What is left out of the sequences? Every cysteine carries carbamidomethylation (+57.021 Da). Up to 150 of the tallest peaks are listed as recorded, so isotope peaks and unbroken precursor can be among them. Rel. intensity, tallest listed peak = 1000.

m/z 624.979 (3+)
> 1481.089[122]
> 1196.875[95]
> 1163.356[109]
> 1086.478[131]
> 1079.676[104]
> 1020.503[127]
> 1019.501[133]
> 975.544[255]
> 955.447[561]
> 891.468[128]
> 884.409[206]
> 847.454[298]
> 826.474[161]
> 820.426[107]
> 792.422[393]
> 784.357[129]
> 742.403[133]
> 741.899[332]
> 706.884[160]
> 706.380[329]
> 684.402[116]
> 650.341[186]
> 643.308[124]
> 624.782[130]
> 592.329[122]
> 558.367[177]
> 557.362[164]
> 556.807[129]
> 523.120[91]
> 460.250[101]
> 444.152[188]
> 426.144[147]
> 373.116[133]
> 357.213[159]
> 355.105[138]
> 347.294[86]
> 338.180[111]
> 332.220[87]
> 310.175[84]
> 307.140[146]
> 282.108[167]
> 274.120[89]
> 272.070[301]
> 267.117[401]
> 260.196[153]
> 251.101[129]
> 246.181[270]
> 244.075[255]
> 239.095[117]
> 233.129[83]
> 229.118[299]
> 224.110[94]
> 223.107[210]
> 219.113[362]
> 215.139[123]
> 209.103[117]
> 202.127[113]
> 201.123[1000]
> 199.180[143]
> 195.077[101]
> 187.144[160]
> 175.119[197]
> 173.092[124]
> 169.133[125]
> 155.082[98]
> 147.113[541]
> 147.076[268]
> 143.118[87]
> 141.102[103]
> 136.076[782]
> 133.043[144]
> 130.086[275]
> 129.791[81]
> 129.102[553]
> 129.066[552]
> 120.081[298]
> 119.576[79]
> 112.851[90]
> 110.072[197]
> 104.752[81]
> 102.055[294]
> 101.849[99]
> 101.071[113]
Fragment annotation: 147.113 = y1 +K, 246.181 = y2 +V, 847.454 = y7, 975.544 = y8 +K, 556.807 = y9^2+ +H, 592.329 = y10^2+ +A, 706.380 = y12^2+ +LD, 741.899 = y13^2+ +A, 792.422 = y14^2+ +T, 129.102 = y1-H2O, 130.086 = y1-NH3, 272.070 = b2-H2O, 373.116 = b3-H2O, 444.152 = b4-H2O, 102.055 = a1, 110.072 = immonium H, 133.043 = immonium C(cam), 706.884 = y12^2+ isotope, 742.403 = y13^2+ isotope
Peptide call: ECTALDAHKELEMVVK
Estimated confidence: firm
Formula: C79H133N21O27S2; Intensity explained: 31%; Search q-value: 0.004; Protein: Ephexin-1 (NGEF, Q8N5V2); Protein positions: 437-452; Organism: Homo sapiens; Stretches of unproven order: E1-C2, L5-D6, E10-V14

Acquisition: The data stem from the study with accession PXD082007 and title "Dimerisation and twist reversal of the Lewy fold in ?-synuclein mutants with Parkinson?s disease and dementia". Sample: Homo sapiens. Experimental condition: material: brain; extract: sarkosyl-insoluble fraction; clinical group: Parkinson's disease; method: label-free LC-MS/MS, Q Exactive Plus. The proteins had been digested by trypsin. Fragmentation used: HCD.